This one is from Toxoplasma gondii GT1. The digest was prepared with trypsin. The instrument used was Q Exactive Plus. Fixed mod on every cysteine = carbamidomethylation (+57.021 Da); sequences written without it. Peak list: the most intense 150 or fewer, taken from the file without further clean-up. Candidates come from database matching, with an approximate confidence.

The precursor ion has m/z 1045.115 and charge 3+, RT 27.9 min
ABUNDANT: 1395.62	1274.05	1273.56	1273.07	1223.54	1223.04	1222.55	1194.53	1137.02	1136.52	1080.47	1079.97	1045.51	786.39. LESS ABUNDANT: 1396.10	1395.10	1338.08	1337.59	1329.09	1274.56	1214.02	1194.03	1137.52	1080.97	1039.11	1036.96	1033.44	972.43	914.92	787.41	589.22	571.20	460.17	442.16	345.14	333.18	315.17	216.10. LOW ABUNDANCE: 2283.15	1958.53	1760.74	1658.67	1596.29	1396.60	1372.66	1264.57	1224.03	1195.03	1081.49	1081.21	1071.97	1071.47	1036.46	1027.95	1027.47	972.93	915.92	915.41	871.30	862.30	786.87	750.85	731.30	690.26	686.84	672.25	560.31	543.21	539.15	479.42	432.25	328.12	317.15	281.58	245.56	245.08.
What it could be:
1. TGGEDETGDLSQDQEAEGNREEPEQVEGK (0.99)
Elemental formula: C123H193N37O59 | Explained intensity: 78% | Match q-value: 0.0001 | Organism: Toxoplasma gondii | Residues whose order the peaks leave open: T1-G3, Q14-A16, E17-E22, P23-E24, E27-K29
What each peak is: 216.10 is b3 | 245.08 is internal ED | 315.17 is y3-18 | 317.15 is a4 | 333.18 is y3 | 345.14 is b4 | 432.25 is y4 | 442.16 is b5-18 | 460.17 is b5 | 560.31 is y5 | 571.20 is b6-18 | 589.22 is b6 | 672.25 is b7-18 | 690.26 is b7 | 750.85 is y13^2+ | 786.39 is y7 | 862.30 is b9 | 914.92 is y16^2+ | 972.43 is y17^2+ | 972.93 is y17^2+ isotope | 1027.47 is y9-17 | 1027.95 is y18-17^2+ | 1036.46 is y18^2+ | 1039.11 is precursor-18^3+ | 1071.47 is y19-17^2+ | 1071.97 is y19-17^2+ isotope | 1079.97 is y19^2+ | 1080.47 is y19^2+ isotope | 1080.97 is y19^2+ 2nd isotope | 1136.52 is y20^2+ | 1137.02 is y20^2+ isotope | 1137.52 is y20^2+ 2nd isotope | 1194.03 is y21^2+ | 1194.53 is y21^2+ isotope | 1195.03 is y21^2+ 2nd isotope | 1214.02 is y22-17^2+ | 1222.55 is y22^2+ | 1223.04 is y22^2+ isotope | 1223.54 is y22^2+ 2nd isotope | 1264.57 is y23-17^2+ | 1273.07 is y23^2+ | 1273.56 is y23^2+ isotope | 1329.09 is y24-17^2+ | 1337.59 is y24^2+ | 1338.08 is y24^2+ isotope | 1395.10 is y25^2+